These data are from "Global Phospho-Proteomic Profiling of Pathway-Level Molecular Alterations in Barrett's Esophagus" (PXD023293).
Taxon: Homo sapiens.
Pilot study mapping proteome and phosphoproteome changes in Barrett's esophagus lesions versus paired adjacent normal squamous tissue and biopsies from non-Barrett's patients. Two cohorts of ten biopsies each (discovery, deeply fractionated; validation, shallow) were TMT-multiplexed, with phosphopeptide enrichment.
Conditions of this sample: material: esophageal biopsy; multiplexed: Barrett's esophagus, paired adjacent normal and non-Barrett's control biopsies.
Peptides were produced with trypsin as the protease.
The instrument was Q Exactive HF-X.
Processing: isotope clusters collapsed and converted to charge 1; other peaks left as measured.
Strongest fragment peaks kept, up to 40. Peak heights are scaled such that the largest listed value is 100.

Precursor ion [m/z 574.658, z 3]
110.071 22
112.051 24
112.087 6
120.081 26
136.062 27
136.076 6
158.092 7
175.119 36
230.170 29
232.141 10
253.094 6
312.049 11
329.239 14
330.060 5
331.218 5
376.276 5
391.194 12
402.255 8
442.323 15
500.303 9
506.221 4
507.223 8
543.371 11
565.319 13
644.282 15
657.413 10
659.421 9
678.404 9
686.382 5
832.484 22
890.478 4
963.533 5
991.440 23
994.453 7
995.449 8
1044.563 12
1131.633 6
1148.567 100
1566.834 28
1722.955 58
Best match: (+229.16)-TAYLPDNK(+229.16)EGR
Confidence in the match: very high
PTMs: a TMT 6/10/11-plex tag on the N-terminus and a TMT 6/10/11-plex tag on K8; Chemical formula: C70[13C]8H126N18[15N]2O23; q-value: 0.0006; Protein: E3 ubiquitin-protein ligase DTX3L (DTX3L, Q8TDB6); Position in protein: 661-671; Measured neutral mass: 1720.952 Da
Explained peaks:
mz,ion
112.09,imm. R-NH3
136.08,imm. Y
158.09,y1-NH3
175.12,y1
230.17,intact tag
232.14,y2
331.22,b1
402.26,b2
565.32,b3
678.40,b4
832.48,y5
890.48,b6
1044.56,y7